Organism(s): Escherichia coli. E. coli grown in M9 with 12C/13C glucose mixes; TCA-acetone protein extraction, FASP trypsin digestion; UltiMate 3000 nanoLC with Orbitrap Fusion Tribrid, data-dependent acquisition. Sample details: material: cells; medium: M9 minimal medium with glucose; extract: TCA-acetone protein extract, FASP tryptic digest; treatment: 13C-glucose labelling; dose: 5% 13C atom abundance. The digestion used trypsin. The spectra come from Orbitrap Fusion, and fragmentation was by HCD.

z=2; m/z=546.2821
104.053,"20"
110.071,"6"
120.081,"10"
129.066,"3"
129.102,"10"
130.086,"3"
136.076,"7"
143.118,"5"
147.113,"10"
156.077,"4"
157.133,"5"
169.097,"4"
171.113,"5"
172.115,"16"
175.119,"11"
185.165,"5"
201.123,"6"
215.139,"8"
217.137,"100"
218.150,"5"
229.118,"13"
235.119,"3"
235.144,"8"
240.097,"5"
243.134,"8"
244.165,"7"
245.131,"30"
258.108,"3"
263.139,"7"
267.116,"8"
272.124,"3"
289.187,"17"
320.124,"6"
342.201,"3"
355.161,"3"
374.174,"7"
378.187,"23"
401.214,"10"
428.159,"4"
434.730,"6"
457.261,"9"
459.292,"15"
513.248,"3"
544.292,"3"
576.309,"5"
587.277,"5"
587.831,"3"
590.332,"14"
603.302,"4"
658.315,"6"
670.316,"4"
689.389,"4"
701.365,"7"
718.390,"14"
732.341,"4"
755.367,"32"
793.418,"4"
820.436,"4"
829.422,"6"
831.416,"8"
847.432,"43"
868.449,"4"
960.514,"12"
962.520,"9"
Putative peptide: MLEQMGIAAK
Match probability: 99%
Molecular formula: C46H82N12O14S2
Calculated monoisotopic mass: 1090.5515 Da
Intensity explained: 55%
Protein: Gamma-glutamyl phosphate reductase (proA, Q8X7N4)
Protein's organism: Escherichia coli
Observed mass: 1090.550 Da
Order not fixed by the main ion series: G6-I7
Labelled peaks: y1 147.113, y2 218.150, y3 289.187, y5 459.292, y6 590.332, y7 718.390, y8 847.432, y9 960.514, b2 245.131, b3 374.174, y1-H2O 129.102, y1-NH3 130.086, y2-NH3 201.123, y7-NH3 701.365, y8-H2O 829.422, a2 217.137, internal-GI-CO 143.118, internal-GI 171.113, internal-LE-CO 215.139, internal-EQ-H2O 240.097, internal-LE 243.134, internal-EQ 258.108, immonium M 104.053